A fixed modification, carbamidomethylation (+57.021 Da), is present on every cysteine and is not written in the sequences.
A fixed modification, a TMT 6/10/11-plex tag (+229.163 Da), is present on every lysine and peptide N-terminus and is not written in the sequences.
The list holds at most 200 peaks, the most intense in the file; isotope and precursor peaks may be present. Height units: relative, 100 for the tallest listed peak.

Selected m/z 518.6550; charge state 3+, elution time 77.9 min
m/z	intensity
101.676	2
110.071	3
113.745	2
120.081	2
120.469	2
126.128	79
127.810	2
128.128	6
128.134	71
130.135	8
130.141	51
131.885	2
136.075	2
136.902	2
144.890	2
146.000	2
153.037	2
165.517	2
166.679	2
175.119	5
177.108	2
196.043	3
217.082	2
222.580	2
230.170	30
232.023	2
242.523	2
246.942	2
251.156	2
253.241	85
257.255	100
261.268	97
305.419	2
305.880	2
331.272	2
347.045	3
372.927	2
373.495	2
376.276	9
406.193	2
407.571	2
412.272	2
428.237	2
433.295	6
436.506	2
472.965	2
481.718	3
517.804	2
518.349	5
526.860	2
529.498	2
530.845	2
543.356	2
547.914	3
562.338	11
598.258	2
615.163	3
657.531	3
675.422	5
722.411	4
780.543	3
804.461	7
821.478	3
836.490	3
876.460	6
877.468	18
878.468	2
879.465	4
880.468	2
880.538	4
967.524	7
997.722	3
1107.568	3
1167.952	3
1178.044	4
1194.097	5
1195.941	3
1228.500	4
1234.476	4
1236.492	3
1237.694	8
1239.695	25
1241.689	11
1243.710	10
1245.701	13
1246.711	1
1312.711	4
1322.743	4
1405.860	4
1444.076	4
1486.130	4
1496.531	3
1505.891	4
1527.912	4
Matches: {"KYEIEGK": "fairly confident"}
Chemical formula: C63[13C]12H123N12[15N]3O19
Calculated mass: 1552.9433 Da
Precursor mass error: -0.1 ppm
Intensity explained: 34%
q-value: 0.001
Neutral mass: 1552.943 Da
Order not fixed by the main ion series: none
What each peak is: 376.276 [y(1)]; 433.295 [y(2)]; 562.338 [y(3)]; 675.422 [y(4)]; 804.461 [y(5)]; 967.524 [y(6)]; 136.075 [immonium Y]; 230.170 [whole tag]; 126.128 [reporter ion]; 128.128 [reporter ion]; 128.134 [reporter ion]; 130.135 [reporter ion]; 130.141 [reporter ion]

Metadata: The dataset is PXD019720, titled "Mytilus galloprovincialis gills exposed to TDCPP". The sample was obtained from Mytilus galloprovincialis. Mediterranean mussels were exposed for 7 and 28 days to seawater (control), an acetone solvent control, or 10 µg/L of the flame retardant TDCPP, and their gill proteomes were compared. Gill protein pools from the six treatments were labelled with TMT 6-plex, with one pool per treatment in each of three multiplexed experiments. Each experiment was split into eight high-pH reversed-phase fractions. Sample conditions: run type: fraction series; material: gills; mixed conditions: control, solvent control (acetone) and TDCPP 10 µg/L at 7 and 28 days; extract: high pH reversed-phase peptide fraction; fraction: fraction 5. Protease used: trypsin. The spectra were recorded on LTQ Orbitrap Elite.